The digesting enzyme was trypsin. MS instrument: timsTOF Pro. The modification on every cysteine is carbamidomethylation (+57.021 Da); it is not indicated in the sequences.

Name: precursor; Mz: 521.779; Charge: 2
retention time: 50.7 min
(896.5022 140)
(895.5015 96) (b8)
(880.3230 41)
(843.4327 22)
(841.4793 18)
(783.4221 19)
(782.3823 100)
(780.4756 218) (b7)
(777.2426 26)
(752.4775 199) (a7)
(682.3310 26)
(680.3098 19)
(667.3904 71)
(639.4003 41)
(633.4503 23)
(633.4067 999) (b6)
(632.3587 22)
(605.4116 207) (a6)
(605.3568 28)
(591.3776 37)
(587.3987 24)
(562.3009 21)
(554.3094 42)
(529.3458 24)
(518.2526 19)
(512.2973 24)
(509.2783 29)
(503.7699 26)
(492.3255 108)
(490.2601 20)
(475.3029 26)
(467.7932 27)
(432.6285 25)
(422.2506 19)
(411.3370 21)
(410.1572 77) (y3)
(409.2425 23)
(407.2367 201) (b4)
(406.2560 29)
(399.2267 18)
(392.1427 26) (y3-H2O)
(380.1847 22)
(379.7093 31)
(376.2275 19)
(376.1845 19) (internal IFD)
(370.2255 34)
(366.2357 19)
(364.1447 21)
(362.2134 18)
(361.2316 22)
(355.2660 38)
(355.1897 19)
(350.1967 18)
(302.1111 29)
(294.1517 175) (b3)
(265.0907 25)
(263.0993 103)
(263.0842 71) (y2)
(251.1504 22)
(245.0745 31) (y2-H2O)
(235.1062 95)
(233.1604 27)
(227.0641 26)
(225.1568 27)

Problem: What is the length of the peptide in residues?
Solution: Number of residues: 9.

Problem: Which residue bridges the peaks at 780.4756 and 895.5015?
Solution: Between the peaks lies a gap of 115.0259, matching aspartate (D), for which the residue mass is 115.0269.

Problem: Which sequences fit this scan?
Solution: HGVLLIFDE
Chance of being right: 0.95

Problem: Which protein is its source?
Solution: Adenosylmethionine-8-amino-7-oxononanoate aminotransferase (bioA, A0A0H3C742), residues 233 to 241.